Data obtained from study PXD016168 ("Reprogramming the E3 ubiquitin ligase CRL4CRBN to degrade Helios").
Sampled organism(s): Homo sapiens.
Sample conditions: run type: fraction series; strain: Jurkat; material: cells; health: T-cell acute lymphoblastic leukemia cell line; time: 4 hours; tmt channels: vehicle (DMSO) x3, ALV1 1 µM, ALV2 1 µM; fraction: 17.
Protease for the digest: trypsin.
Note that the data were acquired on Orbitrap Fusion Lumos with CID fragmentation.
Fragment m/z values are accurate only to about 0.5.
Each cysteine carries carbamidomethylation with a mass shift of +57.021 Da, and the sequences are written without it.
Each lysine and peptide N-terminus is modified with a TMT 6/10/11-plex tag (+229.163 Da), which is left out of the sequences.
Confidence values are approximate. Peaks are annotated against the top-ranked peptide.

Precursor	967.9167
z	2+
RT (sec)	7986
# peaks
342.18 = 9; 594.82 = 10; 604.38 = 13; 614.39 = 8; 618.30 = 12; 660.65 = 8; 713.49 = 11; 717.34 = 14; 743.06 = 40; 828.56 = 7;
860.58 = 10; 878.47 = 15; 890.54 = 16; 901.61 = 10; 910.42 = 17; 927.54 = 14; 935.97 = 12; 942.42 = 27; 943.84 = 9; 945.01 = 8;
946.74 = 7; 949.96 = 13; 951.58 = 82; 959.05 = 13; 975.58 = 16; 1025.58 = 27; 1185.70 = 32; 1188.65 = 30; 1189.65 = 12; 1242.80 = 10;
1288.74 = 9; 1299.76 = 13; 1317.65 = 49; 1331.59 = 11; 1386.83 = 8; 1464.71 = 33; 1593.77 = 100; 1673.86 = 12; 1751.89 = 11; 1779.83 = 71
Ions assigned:
b(12)	1593.77
b(13)	1779.83
b(10)	1317.65
b(11)	1464.71
b(9)	1188.65
b(8)	1025.58
y(6)	910.42
b(7)	878.47
b(10)-H2O	1299.76
b(4)	604.38
parent-H2O 2+	959.05
b(9) isotope	1189.65
y(4)	618.30
y(10)	1331.59
b(7)-H2O	860.58
y(2)	342.18
Hits:
  TSGEGGCFYEFEWH: 0.99
Modifications: only the fixed ones
Calculated monoisotopic mass: 1933.8144 Da
Error: +2.3 ppm
Species: Homo sapiens
Order taken from the database: T1-E4, G5-C7